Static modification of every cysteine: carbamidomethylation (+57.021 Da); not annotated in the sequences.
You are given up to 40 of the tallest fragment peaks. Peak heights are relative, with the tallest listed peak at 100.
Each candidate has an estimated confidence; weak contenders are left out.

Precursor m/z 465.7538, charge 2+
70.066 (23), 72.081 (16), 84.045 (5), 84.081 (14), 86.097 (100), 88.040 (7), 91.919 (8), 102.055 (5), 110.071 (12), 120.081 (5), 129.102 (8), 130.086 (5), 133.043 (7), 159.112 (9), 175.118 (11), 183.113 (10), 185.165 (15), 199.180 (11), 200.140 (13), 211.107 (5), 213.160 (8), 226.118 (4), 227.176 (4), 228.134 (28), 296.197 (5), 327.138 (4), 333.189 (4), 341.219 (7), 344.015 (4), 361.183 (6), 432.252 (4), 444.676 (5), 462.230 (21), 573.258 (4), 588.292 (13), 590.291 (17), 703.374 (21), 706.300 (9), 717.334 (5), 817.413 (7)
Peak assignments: {"imm(E-H2O)": 84.045, "imm(L/I)": 86.097, "imm(E)": 102.055, "y1": 175.118, "a2": 200.140, "b2-NH3": 211.107, "b2": 228.134, "b3": 341.219, "y3": 361.183, "y4": 462.230, "y5-NH3": 573.258, "y5": 590.291, "y6": 703.374, "y7": 817.413}
Putative peptide: LNLQTGER (0.99)
Modifications: none; Mass error: +0.0 ppm; Cleavages seen: 6 of 7; Protein match: Nucleotide exchange factor SIL1 (SIL1, Q9H173); Taxon: Homo sapiens; Measured neutral mass: 929.493 Da

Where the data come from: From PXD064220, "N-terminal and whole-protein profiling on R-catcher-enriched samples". The sample analysed here came from Homo sapiens. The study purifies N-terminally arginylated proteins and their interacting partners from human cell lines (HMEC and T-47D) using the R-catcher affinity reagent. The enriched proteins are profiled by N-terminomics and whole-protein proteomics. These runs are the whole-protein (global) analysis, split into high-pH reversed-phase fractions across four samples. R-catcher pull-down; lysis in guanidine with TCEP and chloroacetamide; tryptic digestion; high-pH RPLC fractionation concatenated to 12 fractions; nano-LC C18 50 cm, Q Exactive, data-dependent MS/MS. Experimental condition: material: cell line lysate, R-catcher-enriched proteins; treatment: R-catcher pull-down (N-terminal arginylation binder); extract: whole-protein tryptic digest, high-pH RPLC fractionated; fraction: high-pH fraction 07. Digestion enzyme: trypsin. The mass spectrometer used was Q Exactive, with HCD as the fragmentation method.